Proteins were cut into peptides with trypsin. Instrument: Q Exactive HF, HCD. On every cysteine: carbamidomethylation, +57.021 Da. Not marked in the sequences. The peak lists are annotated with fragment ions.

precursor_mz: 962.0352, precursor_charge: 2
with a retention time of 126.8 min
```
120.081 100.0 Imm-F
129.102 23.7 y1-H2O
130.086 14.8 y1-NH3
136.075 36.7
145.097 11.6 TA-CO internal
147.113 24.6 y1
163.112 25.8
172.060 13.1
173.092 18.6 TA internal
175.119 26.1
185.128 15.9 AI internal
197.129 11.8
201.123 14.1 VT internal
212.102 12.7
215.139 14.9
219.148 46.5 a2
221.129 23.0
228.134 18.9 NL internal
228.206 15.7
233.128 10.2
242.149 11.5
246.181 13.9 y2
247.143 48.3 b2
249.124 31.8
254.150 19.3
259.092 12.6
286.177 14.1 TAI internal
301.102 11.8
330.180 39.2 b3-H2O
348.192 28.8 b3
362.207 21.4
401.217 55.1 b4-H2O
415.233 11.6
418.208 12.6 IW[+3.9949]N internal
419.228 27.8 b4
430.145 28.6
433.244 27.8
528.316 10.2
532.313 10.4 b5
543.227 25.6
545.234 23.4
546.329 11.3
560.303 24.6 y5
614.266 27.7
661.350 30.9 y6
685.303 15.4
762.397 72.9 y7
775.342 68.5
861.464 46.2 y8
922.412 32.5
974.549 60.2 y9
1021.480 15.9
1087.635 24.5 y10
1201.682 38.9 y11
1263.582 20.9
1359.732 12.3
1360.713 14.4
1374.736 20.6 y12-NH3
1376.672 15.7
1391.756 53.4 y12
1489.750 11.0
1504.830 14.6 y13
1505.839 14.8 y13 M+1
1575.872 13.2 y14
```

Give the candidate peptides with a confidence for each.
{"FVTAIW[+3.9949]NLLVTTGQEVK": "very likely, 90%"}